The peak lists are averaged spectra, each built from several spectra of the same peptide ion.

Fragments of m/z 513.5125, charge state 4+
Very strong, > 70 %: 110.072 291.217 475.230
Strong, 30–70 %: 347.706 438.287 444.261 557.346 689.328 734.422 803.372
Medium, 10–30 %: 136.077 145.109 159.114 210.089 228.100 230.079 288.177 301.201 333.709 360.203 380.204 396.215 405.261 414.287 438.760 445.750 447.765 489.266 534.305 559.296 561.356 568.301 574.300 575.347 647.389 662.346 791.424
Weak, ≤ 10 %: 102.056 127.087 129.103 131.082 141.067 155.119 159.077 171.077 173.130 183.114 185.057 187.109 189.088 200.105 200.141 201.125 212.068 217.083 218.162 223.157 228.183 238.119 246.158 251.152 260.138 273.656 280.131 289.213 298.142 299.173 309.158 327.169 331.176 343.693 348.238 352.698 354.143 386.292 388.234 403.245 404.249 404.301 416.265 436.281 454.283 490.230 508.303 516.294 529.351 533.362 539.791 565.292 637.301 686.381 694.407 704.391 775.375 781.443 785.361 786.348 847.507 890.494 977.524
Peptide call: (+144.10)-TNDVDNIGTSVSEHFK(+144.10) (confidence 99%)
Calculated mass: 2050.0211 Da
Explained intensity: 55%
Peak labels: 102.056 -> imm(E); 110.072 -> imm(H); 131.082 -> int. GT-28; 141.067 -> int. GT-18; 145.109 -> whole tag; 159.077 -> int. GT; 159.114 -> int. SV-28; 171.077 -> int. TS-18; 187.109 -> int. SV; 189.088 -> int. TS; 217.083 -> int. SE; 218.162 -> a1; 230.079 -> int. ND; 246.158 -> b1; 288.177 -> y3^2; 291.217 -> y1; 343.693 -> y4-18^2; 352.698 -> y4^2; 354.143 -> int. SEH; 360.203 -> b2; 396.215 -> y5^2; 438.287 -> y2; 445.750 -> y6^2; 475.230 -> b3; 489.266 -> y7^2; 539.791 -> y8^2; 559.296 -> y9-18^2; 568.301 -> y9^2; 574.300 -> b4; 575.347 -> y3; 686.381 -> y4-18; 689.328 -> b5; 704.391 -> y4; 775.375 -> a6; 785.361 -> b6-18; 786.348 -> b6-17; 791.424 -> y5; 803.372 -> b6; 890.494 -> y6; 977.524 -> y7

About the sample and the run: In terms of species, the sample is from Plasmodium falciparum. Fragmentation by HCD.